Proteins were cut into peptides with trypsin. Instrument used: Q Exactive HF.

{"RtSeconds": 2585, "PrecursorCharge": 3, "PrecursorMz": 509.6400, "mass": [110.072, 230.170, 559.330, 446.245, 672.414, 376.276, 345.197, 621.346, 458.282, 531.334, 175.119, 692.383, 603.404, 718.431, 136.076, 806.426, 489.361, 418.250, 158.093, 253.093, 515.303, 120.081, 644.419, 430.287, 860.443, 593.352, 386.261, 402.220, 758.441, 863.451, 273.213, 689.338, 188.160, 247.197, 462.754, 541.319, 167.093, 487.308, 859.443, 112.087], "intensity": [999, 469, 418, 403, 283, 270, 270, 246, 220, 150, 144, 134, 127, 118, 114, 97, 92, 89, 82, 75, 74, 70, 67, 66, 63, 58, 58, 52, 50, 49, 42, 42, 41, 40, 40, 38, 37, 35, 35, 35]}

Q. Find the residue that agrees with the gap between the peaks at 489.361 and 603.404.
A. The gap comes to 114.043. The residue that fits is asparagine (N), residue mass 114.043.

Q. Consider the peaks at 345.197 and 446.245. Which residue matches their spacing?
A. It works out to 101.048, which fits threonine (T) (residue mass 101.048).

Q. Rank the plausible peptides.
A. (+229.16)-DTILHDNLK(+229.16)
Confidence in the match: 99%
Alternatives: nothing close

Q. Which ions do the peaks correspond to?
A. y1+ (376.276), y2+ (489.361), y3+ (603.404), y4+ (718.431), b1+ (345.197), b2+ (446.245), b3+ (559.330), b4+ (672.414), b6++ (462.754), b3-H2O+ (541.319), a2+ (418.250), a3+ (531.334), a4+ (644.419), HD internal (253.093), H immonium (110.072), cleaved tag (230.170)

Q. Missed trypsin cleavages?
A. Zero missed sites.